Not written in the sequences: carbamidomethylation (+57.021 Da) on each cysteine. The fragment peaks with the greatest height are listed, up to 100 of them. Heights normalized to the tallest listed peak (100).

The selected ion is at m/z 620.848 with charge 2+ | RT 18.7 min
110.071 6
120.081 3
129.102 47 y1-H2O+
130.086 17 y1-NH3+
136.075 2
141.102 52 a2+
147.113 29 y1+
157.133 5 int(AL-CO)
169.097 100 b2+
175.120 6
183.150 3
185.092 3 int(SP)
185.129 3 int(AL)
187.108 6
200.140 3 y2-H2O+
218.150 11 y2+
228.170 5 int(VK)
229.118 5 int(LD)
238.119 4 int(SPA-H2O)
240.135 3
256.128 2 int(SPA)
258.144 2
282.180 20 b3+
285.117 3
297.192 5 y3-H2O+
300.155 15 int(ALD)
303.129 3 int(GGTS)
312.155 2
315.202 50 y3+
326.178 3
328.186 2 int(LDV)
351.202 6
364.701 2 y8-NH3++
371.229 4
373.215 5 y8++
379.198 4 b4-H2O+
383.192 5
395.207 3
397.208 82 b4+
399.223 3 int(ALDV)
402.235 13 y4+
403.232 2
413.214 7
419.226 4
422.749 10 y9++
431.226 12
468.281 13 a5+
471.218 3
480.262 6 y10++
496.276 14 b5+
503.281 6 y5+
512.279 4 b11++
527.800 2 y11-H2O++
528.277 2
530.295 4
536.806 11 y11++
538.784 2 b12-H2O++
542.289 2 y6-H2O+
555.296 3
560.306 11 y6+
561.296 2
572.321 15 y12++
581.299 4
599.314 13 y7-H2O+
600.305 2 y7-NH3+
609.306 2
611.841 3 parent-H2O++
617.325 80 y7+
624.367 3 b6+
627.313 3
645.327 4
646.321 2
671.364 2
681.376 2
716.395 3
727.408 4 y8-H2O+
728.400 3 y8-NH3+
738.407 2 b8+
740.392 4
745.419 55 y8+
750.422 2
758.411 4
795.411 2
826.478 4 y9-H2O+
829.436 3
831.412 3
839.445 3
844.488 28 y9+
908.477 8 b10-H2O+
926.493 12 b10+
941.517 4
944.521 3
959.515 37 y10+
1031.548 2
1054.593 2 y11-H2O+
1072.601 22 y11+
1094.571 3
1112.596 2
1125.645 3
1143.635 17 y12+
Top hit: PALDVKGGTSPAK (prob. 0.99)
Chemical formula: C54H93N15O18 | Theoretical neutral mass: 1239.6823 Da | Intensity explained: 85% | Cleavages seen: 12 of 12 | Order not shown by the fragments: none

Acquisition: Sample details: run type: standard. MS/MS fragmentation: HCD. The peptides are synthetic standards.